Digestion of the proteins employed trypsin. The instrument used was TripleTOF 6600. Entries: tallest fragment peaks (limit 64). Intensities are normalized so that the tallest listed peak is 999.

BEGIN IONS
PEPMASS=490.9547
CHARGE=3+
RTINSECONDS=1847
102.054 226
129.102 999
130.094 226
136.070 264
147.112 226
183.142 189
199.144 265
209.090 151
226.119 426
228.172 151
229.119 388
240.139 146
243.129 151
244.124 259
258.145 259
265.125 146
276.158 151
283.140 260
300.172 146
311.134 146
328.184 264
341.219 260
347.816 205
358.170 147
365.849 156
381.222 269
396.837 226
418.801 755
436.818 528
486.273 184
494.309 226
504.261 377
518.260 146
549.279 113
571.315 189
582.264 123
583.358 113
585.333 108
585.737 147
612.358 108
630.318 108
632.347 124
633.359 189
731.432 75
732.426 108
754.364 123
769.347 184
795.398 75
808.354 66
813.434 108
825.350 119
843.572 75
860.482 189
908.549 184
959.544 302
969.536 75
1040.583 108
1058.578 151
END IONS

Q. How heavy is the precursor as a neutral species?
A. 1469.842 Da, found by subtracting 1.00728 from the m/z and multiplying the difference by 3.

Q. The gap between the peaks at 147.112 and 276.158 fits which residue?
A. It works out to 129.046, which fits glutamate (E) (residue mass 129.043).

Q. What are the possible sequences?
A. LGNKVVEVKDLEK
Match confidence: confident, 99%
Lower-ranked matches: nothing close

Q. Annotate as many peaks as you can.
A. 102.054 = immonium E, 129.102 = y(1)-H2O, 147.112 = y(1), 244.124 = y(4)-NH3++, 258.145 = y(2)-H2O, 276.158 = y(2), 494.309 = b(5)-H2O, 504.261 = y(4), 585.333 = y(10)-NH3++, 731.432 = y(6), 860.482 = y(7), 959.544 = y(8), 1040.583 = y(9)-H2O

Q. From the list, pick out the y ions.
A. y1, y2, y4, y6, y7 and y8.